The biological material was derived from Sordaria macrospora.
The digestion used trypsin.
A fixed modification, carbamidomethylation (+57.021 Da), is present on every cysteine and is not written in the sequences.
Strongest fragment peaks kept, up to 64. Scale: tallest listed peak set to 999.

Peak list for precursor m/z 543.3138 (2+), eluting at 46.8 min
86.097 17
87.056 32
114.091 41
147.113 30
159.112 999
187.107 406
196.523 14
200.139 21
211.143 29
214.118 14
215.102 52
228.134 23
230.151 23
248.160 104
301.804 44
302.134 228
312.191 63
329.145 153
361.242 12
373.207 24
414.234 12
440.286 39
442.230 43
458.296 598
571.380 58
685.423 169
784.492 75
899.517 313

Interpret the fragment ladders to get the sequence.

A precursor at m/z 543.3138 with charge 2+ means a neutral mass of 1084.613 Da.

y ladder (C-terminus first), start = water + proton (19.018):
y1 147.113: +128.095 = K
y2 248.160: +101.047 = T
y3 361.242: +113.082 = L/I
y4 458.296: +97.054 = P
y5 571.380: +113.084 = L/I
y6 685.423: +114.043 = N
y7 784.492: +99.069 = V
y8 899.517: +115.025 = D
Last y ion to whole peptide (MH+): 186.10 = a gap consistent with S + V

The b ladder begins at 1.007 (a proton) and is read from the N-terminus:
b2 187.107: +186.100 = a gap consistent with S + V
b3 302.134: +115.027 = D

These singly charged ions give only part of the sequence: (186.100 Da)DVNLPLTK. I and L are not distinguished.

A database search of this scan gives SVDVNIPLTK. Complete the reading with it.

186.100: SV, 186.100 by calculation
The peptide's calculated mass is 1084.613 Da.

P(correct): 99%
Peak annotations: a2 (159.112), y4 (458.296), b2 (187.107), y8 (899.517), b3 (302.134), y6 (685.423), internal DVN (329.145), y2 (248.160), y7 (784.492), internal PLT (312.191), y5 (571.380), internal VD (215.102), internal DVNI (442.230), y4-H2O (440.286), N immonium (87.056), y1 (147.113), internal IP (211.143), internal NI (228.134), y2-H2O (230.151), internal NI-CO (200.139), L/I immonium (86.097), internal VN (214.118), y3 (361.242)